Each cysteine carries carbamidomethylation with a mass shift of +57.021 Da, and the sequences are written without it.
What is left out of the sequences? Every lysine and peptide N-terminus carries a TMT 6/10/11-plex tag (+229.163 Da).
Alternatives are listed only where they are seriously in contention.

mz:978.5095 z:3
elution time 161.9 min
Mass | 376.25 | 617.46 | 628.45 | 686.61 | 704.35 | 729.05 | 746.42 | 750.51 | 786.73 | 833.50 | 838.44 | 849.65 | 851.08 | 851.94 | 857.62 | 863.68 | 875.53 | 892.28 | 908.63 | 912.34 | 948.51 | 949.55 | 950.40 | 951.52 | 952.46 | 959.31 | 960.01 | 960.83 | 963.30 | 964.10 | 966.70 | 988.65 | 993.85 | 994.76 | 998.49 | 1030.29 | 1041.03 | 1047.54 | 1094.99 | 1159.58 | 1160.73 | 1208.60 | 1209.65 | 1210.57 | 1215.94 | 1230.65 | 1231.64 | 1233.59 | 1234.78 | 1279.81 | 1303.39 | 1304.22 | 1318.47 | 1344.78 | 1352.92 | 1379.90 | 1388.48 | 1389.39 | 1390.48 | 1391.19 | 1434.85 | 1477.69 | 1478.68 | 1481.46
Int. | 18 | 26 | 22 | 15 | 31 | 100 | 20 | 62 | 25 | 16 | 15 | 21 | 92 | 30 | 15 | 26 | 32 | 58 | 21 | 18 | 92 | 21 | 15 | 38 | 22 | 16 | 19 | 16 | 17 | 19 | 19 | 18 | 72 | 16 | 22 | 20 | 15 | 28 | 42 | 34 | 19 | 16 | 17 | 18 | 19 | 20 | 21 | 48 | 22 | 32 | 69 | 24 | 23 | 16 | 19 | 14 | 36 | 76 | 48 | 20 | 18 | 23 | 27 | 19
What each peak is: 376.25 y1, 617.46 y3, 746.42 y4, 875.53 y5, 988.65 y6, 1208.60 y8, 1434.85 y10, 786.73 y11++, 851.08 y12++, 908.63 y13++, 993.85 y15++, 1210.57 y19++, 1303.39 y21++, 833.50 b6, 948.51 b7, 1047.54 b8, 1233.59 b10, 750.51 b12++, 863.68 b14++, 892.28 b15++, 1030.29 b17++, 1094.99 b18++, 1215.94 b20++, 1279.81 b21++, 949.55 b7 isotope, 1234.78 b10 isotope
Best hit: VGQTAFDVADEDILGYLEELQK plus a sodium ion in place of a proton (+21.982 Da), site not determined (probable)
Protein's organism: Homo sapiens; Precursor neutral mass: 2932.507 Da

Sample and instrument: The sample was sourced from Homo sapiens. Sample conditions: fraction: 2. The protein sample was treated with trypsin for digestion. Instrument = Orbitrap Fusion Lumos; fragmentation = CID. Expect fragment mass errors of up to 0.5 m/z.